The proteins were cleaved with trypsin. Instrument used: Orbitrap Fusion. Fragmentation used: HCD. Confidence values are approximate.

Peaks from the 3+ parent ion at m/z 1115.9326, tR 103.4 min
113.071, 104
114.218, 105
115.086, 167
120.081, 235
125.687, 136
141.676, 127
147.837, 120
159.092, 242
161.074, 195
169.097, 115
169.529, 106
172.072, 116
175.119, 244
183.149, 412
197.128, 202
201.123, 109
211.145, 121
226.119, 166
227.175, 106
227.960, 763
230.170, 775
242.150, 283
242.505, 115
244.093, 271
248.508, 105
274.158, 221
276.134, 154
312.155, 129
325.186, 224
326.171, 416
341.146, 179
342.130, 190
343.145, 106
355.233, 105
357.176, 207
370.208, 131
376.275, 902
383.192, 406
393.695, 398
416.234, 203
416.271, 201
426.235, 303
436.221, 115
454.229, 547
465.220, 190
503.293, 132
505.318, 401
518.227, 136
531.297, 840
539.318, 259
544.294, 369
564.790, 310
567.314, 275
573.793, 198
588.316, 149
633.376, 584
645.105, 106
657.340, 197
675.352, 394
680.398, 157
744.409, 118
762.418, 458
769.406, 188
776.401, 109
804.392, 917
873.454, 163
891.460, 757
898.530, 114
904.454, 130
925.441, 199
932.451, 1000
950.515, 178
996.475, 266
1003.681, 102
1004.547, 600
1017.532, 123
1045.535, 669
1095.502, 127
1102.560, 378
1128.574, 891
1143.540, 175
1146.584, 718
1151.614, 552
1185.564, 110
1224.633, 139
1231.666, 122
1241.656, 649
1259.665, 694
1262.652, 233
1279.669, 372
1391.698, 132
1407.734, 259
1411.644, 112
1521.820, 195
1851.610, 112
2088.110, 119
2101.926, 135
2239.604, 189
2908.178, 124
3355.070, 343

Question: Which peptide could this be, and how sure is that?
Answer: (tmt)-SVDGSEQLTIPIDGALLQQFLEEQEK(tmt)
Confidence in the match: 0.99
Next best: -

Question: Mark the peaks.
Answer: 120.081 Imm-F, 183.149 int(IP-CO), 211.145 int(IP), 227.175 int(LL), 230.170 cleaved tag, 242.150 int(QL), 244.093 int(DGA), 276.134 int(QF), 326.171 int(PID), 355.233 int(LLQ), 357.176 int(IDGA), 370.208 int(LQQ), 376.275 y1, 383.192 int(PIDG), 416.271 b2, 454.229 int(PIDGA), 505.318 y2, 531.297 b3, 567.314 int(PIDGAL), 588.316 b4, 633.376 y3, 657.340 b5-H2O, 675.352 b5, 744.409 y4-H2O, 762.418 y4, 776.401 a6, 804.392 b6, 873.454 y5-H2O, 891.460 y5, 904.454 a7, 932.451 b7, 1004.547 y6, 1045.535 b8, 1128.574 b9-H2O, 1146.584 b9, 1151.614 y7, 1231.666 a10, 1241.656 b10-H2O, 1259.665 b10, 1262.652 y8-NH3, 1279.669 y8, 1407.734 y9

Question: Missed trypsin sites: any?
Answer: No site was missed.

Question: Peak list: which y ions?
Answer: y1, y2, y3, y4, y5, y6, y7, y8 and y9.